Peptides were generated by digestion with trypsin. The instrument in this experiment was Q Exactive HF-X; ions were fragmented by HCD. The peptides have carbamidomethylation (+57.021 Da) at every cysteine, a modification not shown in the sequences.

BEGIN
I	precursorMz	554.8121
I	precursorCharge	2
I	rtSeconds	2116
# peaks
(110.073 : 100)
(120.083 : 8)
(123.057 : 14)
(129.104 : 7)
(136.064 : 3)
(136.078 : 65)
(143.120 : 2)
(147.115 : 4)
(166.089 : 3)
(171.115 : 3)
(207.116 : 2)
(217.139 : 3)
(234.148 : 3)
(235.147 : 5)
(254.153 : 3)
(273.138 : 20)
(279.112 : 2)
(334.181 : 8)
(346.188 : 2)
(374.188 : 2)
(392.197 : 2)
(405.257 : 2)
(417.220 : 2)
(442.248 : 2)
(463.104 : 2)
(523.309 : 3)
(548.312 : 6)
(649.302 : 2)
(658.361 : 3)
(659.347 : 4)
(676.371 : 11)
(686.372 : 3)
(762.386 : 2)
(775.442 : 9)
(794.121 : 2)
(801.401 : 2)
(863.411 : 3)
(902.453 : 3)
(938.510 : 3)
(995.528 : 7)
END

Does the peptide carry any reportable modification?
No modification to report.

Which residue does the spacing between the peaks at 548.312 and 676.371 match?
Here the gap is 128.059, a match for glutamine (Q) with its residue mass of 128.059.

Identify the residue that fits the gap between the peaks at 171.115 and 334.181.
The gap equals 163.066 and corresponds to tyrosine (Y), which has a residue mass of 163.063.

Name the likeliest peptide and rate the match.
LGYVQSNISK, 99%

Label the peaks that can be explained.
129.104: y1-H2O
136.078: immonium Y
143.120: a2
147.115: y1
171.115: b2
234.148: y2
334.181: b3
548.312: y5
658.361: y6-H2O
659.347: y6-NH3
676.371: y6
762.386: b7
775.442: y7
938.510: y8
995.528: y9
Probable second peptide in the scan: DKQNYLTDYGYRK, charge 3, m/z 555.28; its peaks: y4 523.309, b5 649.302, y5 686.372, y6 801.401, y7 902.453